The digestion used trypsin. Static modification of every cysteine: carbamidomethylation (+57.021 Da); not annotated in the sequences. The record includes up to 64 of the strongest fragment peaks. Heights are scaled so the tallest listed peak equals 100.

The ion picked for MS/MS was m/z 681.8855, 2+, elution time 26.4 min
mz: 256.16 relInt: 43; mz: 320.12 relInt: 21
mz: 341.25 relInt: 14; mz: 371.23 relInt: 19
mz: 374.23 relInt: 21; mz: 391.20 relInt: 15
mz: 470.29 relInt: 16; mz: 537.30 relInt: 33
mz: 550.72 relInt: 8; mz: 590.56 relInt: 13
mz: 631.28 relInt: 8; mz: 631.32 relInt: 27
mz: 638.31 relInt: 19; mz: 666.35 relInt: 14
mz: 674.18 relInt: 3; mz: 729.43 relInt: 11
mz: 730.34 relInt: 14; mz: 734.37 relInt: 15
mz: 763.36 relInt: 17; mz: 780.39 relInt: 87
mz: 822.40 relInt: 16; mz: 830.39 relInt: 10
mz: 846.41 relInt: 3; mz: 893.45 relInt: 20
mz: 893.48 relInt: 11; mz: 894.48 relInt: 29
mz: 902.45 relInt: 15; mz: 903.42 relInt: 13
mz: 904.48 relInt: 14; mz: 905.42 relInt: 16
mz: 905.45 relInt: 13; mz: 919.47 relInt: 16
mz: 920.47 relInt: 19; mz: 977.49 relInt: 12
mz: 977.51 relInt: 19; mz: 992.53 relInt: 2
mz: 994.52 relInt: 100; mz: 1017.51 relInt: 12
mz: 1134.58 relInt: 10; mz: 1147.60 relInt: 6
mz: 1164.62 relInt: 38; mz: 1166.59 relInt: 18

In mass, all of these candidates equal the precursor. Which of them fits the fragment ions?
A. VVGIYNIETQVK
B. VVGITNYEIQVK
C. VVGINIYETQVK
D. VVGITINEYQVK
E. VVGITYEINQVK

Candidate D.

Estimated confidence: 0.99
Peak annotations: 256.16 b3 | 371.23 internal VGIT | 470.29 b5 | 537.30 y4 | 666.35 y5 | 763.36 y6-NH3 | 780.39 y6 | 893.48 y7 | 977.49 y8-NH3 | 994.52 y8 | 1147.60 y10-NH3 | 1164.62 y10